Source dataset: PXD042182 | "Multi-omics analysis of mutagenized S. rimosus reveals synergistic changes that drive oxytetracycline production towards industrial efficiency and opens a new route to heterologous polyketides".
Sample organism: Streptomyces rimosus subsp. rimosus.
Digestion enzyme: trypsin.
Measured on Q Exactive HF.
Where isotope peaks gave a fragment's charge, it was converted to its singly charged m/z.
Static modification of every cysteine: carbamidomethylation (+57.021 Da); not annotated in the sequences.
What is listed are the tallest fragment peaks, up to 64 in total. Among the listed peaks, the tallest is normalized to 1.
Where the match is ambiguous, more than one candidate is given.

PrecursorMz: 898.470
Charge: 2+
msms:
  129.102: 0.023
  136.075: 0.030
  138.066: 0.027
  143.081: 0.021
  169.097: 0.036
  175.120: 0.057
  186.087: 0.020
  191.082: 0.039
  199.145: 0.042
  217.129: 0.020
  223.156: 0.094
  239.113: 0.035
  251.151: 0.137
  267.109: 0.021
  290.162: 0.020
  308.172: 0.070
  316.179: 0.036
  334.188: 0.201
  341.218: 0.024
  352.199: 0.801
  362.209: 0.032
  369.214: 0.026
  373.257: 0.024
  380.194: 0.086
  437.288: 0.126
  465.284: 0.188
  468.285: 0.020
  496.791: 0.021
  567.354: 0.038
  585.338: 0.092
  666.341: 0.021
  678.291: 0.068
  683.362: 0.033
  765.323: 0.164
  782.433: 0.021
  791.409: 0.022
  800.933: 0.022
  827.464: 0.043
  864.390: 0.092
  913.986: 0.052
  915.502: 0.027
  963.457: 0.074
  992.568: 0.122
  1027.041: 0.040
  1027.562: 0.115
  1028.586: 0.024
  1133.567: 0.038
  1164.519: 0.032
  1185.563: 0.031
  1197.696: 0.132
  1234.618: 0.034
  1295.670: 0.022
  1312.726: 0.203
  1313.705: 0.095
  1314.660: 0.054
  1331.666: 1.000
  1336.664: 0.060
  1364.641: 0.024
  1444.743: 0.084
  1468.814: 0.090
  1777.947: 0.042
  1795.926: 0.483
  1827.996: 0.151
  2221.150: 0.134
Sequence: ITHLPTGIVVSCQNEK
Probability: 99%
Elemental formula: C77H130N22O25S | Matched intensity: 55% | Taxon: Streptomyces rimosus
Annotated peaks: 129.10: y1-H2O; 199.15: VV internal; 223.16: HL-CO internal; 239.11: TH internal; 251.15: HL internal; 334.19: b3-H2O; 352.20: b3; 369.21: LPTG internal; 437.29: a4; 465.28: b4; 468.29: PTGIV internal; 567.35: PTGIVV internal; 666.34: y12++; 678.29: y5; 765.32: y6; 791.41: y14++; 864.39: y7; 963.46: y8; 1133.57: y10; 1234.62: y11; 1331.67: y12; 1444.74: y13